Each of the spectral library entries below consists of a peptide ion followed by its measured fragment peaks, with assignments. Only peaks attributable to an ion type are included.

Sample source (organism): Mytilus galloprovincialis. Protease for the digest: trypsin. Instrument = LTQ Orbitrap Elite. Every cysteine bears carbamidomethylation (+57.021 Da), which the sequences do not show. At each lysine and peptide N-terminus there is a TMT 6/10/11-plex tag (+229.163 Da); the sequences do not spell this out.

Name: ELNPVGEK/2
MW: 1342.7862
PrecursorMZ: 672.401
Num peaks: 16
230.170 100 intact tag
331.218 23 a(1)
359.213 44 b(1)
376.276 24 y(1)
444.302 9 a(2)
472.296 18 b(2)
505.318 10 y(2)
558.345 9 a(3)
562.339 24 y(3)
586.340 34 b(3)
661.409 10 y(4)
683.393 7 b(4)
758.460 36 y(5)
782.460 5 b(5)
872.505 7 y(6)
1343.794 13 parent
Certainty: firm

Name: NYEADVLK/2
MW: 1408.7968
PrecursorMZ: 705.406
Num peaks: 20
136.076 4 immonium Y
230.170 100 intact tag
316.218 14 a(1)
344.213 35 b(1)
376.275 27 y(1)
479.281 11 a(2)
489.360 16 y(2)
507.276 12 b(2)
588.427 17 y(3)
608.325 8 a(3)
636.319 23 b(3)
703.454 8 y(4)
707.356 6 b(4)
774.491 10 y(5)
805.353 4 b(5)-NH3
822.384 67 b(5)
903.536 4 y(6)
921.451 13 b(6)
1034.530 6 b(7)
1409.808 17 parent
Certainty: firm

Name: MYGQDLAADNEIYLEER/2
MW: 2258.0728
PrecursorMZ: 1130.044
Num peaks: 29
136.076 16 immonium Y
158.093 9 y(1)-NH3
175.119 33 y(1)
230.170 100 intact tag
243.135 8 int EI
244.093 13 int QD
249.160 10 int IY-CO
277.155 9 int IY
301.115 11 int GQD
304.162 26 y(2)
333.216 38 a(1)
357.177 10 int QDL
361.211 34 b(1)
406.198 8 int EIY
496.278 13 a(2)
524.275 16 b(2)
709.355 18 b(4)
822.433 10 y(6)
824.382 79 b(5)
909.465 8 a(6)
937.468 23 b(6)
951.471 7 y(7)
1008.497 23 b(7)
1048.490 9 y(8)-NH3
1065.523 43 y(8)
1194.567 9 b(9)
1435.712 20 y(12)
1437.643 13 b(11)
1678.790 11 y(14)
Certainty: firm

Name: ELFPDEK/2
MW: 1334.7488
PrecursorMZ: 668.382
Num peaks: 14
230.170 100 intact tag
331.218 28 a(1)
359.213 75 b(1)
376.275 28 y(1)
444.301 20 a(2)
472.296 44 b(2)
505.319 43 y(2)
591.370 10 a(3)
619.365 20 b(3)
620.341 23 y(3)
717.398 36 y(4)
831.446 10 b(5)
864.466 7 y(5)
1335.755 5 parent
Certainty: firm

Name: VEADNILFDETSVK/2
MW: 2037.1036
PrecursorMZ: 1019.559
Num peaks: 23
120.081 4 immonium F
230.170 100 intact tag
263.103 7 int FD
301.244 29 a(1)
329.239 23 b(1)
376.275 26 y(1)
430.287 14 a(2)
458.281 26 b(2)
475.344 11 y(2)
529.318 5 b(3)
562.375 12 y(3)
644.345 50 b(4)
663.420 10 y(4)
730.394 6 a(5)
758.388 68 b(5)
792.464 14 y(5)
843.477 9 a(6)
871.474 31 b(6)
907.493 7 y(6)
984.555 19 b(7)
1054.555 13 y(7)
1167.637 10 y(8)
1246.645 14 b(9)
Certainty: firm